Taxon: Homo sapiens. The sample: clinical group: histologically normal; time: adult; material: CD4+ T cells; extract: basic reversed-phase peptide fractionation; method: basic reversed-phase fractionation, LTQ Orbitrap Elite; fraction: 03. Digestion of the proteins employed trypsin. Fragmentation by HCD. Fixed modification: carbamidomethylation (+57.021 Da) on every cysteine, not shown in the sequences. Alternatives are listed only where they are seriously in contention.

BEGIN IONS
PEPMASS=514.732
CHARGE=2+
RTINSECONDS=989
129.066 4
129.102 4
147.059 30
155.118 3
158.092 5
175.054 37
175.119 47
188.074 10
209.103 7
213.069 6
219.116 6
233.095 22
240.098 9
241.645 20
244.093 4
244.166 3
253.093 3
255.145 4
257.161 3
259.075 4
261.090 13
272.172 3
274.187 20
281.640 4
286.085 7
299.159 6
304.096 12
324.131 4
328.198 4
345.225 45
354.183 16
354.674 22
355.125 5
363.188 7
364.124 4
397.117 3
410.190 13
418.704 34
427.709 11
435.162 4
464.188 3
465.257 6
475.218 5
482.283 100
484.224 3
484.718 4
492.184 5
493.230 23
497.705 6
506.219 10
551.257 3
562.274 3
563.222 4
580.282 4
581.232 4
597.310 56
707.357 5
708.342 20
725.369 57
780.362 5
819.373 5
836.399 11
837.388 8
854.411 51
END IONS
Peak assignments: 482.283 (y4) | 725.369 (y6) | 597.310 (y5) | 854.411 (y7) | 175.119 (y1) | 345.225 (y3) | 175.054 (b1) | 418.704 (y7-H2O++) | 147.059 (a1) | 354.674 (y6-NH3++) | 708.342 (y6-NH3) | 274.187 (y2) | 241.645 (y4++) | 354.183 (y6-H2O++) | 304.096 (b2) | 836.399 (y7-H2O) | 427.709 (y7++) | 506.219 (parent-NH3++) | 837.388 (y7-NH3) | 363.188 (y6++) | 209.103 (int HA) | 286.085 (b2-H2O) | 465.257 (y4-NH3) | 299.159 (y5++) | 707.357 (y6-H2O) | 158.092 (y1-NH3) | 324.131 (int DHA) | 580.282 (y5-NH3) | 244.093 (int QD) | 328.198 (y3-NH3) | 257.161 (y2-NH3) | 253.093 (int DH)
Candidate: [+43.0058]-MEQDHAVR
Probability: 99%
Modifications: carbamylation on the N-terminus | Elemental formula: C40H65N15O15S | Theoretical neutral mass: 1027.4505 Da | Cleavages seen: 7 of 7 | Protein: Serine/threonine-protein kinase 10 (STK10, O94804) | Measured neutral mass: 1027.449 Da | Residues the ladder does not order: none